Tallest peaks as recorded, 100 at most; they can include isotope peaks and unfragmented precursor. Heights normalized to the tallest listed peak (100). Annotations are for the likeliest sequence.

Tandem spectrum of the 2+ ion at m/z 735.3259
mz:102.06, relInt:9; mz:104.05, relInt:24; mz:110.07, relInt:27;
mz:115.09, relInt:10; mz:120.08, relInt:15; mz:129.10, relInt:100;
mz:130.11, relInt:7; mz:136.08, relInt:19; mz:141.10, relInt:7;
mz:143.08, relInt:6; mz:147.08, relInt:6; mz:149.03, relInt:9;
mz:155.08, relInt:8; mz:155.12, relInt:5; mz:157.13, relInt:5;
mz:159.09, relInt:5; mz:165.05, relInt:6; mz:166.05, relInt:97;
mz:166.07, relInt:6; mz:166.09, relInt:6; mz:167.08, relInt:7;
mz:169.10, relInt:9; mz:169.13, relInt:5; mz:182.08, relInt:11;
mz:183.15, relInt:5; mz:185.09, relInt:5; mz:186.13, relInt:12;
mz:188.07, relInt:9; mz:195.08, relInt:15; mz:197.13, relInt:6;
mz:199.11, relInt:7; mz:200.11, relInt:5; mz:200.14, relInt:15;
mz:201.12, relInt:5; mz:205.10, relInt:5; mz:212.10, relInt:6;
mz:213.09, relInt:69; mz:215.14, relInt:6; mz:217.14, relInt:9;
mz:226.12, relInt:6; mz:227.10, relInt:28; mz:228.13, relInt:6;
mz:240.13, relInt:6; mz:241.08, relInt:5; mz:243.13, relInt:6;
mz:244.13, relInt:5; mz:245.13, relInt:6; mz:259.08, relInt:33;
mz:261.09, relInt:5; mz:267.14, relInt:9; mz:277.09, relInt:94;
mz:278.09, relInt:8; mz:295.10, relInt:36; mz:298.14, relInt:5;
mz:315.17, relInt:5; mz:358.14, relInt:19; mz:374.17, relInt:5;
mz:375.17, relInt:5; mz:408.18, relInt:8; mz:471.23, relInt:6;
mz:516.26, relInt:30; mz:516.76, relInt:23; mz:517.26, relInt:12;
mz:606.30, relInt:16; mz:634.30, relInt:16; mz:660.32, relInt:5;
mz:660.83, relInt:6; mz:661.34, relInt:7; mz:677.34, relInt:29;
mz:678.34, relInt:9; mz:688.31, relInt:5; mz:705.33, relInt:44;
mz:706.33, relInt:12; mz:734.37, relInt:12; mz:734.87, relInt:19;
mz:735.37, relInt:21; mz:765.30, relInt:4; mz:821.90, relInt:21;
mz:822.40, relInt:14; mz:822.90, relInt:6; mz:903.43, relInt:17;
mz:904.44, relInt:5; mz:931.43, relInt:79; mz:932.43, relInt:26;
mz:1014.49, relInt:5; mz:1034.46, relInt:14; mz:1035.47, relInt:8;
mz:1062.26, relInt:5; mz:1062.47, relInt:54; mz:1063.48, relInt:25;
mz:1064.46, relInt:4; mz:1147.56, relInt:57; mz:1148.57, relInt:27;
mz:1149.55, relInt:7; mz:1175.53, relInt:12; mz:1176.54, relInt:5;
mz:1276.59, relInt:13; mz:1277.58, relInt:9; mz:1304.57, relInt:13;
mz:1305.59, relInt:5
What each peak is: 102.06 -> immonium E, 104.05 -> immonium M, 136.08 -> immonium Y, 166.05 -> y1+, 277.09 -> y2-H2O+, 278.09 -> y2-H2O+ isotope, 295.10 -> y2+, 298.14 -> APE internal, 358.14 -> PEM internal, 374.17 -> EMI internal, 408.18 -> y3+, 471.23 -> b4+, 606.30 -> a5+, 634.30 -> b5+, 677.34 -> a6+, 678.34 -> a6+ isotope, 688.31 -> b6-NH3+, 705.33 -> b6+, 706.33 -> b6+ isotope, 903.43 -> a8+, 904.44 -> a8+ isotope, 931.43 -> b8+, 932.43 -> b8+ isotope, 1062.47 -> b9+, 1063.48 -> b9+ isotope
Ranked matches:
  REQGYAPEMIEM[Oxidation] (99%)
Theoretical neutral mass: 1468.6327 Da | Share of listed intensity explained: 42% | Bonds covered: 7 of 11 | Peptide ends: one end was not made by the enzyme | Residues whose order the peaks leave open: R1-G4, P7-E8

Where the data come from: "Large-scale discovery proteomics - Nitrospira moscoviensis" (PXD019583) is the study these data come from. Sample: Nitrospira moscoviensis. Recorded for this sample: strain: M-1; genome: NZ_CP011801.1; material: cells; medium: NOB mineral salts medium with nitrite; setting: membrane bioreactor, steady state; extract: membrane protein fraction (DDM solubilised). The peptides result from digestion with chymotrypsin. Source instrument: Q Exactive.